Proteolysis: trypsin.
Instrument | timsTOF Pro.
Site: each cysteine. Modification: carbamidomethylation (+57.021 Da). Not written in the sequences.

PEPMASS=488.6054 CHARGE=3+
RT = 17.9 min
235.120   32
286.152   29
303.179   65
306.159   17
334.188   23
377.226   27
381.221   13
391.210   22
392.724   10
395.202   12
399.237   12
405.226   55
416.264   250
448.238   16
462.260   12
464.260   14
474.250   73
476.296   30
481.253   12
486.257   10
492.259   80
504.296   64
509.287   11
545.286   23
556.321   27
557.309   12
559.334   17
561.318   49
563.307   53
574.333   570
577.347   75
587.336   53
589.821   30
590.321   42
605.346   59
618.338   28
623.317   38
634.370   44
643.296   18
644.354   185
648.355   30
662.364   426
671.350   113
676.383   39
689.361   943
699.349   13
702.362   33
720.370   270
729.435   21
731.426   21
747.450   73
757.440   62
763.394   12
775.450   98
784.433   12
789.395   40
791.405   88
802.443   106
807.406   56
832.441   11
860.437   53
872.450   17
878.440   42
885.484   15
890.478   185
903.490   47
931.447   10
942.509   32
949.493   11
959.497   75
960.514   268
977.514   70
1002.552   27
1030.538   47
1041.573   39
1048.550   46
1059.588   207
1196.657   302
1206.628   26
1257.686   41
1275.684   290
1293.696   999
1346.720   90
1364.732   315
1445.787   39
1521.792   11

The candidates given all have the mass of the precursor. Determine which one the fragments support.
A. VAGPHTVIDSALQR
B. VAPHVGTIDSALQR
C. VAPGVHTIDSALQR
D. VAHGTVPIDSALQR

The answer is VAPHVGTIDSALQR, option B.

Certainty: confident
Peak assignments: {"y12": 1293.696, "y6": 689.361, "y5": 574.333, "b7": 662.364, "y13": 1364.732, "y11": 1196.657, "y12-H2O": 1275.684, "y9": 960.514, "y3": 416.264, "y10": 1059.588, "b7-H2O": 644.354, "b9": 890.478, "y6-H2O": 671.350, "y7": 802.443, "b8": 775.450, "y13-H2O": 1346.720, "PHVGT internal": 492.259, "b10-H2O": 959.497, "a8": 747.450, "b10": 977.514, "y2": 303.179, "b5": 504.296, "b8-H2O": 757.440, "PHVGTI internal": 605.346, "b4": 405.226, "b6": 561.318, "y8": 903.490, "b11-H2O": 1030.538, "b11": 1048.550, "a7": 634.370, "y11-H2O++ iso1": 590.321, "y10-H2O": 1041.573, "PH internal": 235.120, "y9-H2O": 942.509, "y11-H2O++": 589.821, "y2-NH3": 286.152, "y5-H2O": 556.321, "PHV internal": 334.188, "PHVG internal": 391.210, "APH internal": 306.159, "y8-H2O": 885.484, "y7-H2O": 784.433, "y3-NH3": 399.237, "y5-NH3": 557.309, "y7-H2O++": 392.724}